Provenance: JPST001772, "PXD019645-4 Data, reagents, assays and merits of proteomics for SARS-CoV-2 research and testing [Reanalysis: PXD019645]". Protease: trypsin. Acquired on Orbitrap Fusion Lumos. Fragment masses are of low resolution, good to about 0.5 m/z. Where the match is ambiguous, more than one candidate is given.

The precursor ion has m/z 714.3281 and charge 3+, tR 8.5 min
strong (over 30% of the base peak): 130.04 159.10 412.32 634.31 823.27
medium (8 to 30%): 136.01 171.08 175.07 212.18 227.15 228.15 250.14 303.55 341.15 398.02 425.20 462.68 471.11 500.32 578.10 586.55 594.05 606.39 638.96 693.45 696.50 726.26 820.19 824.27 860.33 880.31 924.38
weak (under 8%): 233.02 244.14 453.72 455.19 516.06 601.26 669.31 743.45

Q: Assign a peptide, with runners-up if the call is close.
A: SRLNYPENGWTPGEDSYR (prob. 0.99)

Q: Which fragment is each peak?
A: y1+ at 175.07; y3+ at 425.20; y5+ at 669.31; y6+ at 726.26; y7+ at 823.27; y7++ at 412.32; y8+ at 924.38; y8++ at 462.68; b2+ at 244.14; b4+ at 471.11; b5+ at 634.31; b7+ at 860.33; b9++ at 516.06; b2-NH3+ or b4-H2O++ at 227.15; imm(Y) at 136.01; imm(W) at 159.10; y7+ isotope at 824.27

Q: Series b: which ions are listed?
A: b2, b4, b5, b7 and b9.